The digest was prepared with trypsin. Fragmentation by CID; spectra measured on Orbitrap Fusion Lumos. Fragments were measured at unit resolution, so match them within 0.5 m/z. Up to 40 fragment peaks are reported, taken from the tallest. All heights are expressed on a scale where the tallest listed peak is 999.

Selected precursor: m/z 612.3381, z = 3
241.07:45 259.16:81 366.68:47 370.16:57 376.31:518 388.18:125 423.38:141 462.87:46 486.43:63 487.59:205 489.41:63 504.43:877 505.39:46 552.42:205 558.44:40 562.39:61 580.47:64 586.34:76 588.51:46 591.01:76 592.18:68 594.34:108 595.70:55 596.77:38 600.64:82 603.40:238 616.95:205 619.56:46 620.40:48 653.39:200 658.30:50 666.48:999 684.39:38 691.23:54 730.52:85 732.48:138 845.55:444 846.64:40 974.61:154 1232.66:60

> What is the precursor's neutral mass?
A neutral mass of 1833.992 Da follows from (m/z − 1.00728) × 3.

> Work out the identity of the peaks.
376.31 y1 +K[TMT6plex] | 504.43 y2 +Q | 603.40 y3 +V | 619.56 b3 +[TMT6plex]-NQM[Oxidation] | 845.55 b5 +LI | 423.38 b5++ | 974.61 b6 +E | 1232.66 b8 +EE | 616.95 b8++ | 666.48 b9++ +V | 730.52 b10++ +Q | 486.43 y2-H2O | 586.34 y3-NH3 | 600.64 y8-NH3++ | 552.42 y7++ or b7++ | 732.48 y4 or b4 | 505.39 y2 isotope | 846.64 b5 isotope

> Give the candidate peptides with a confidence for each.
1) [TMT6plex]-NQM[Oxidation]LIEEEVQK[TMT6plex] (99%)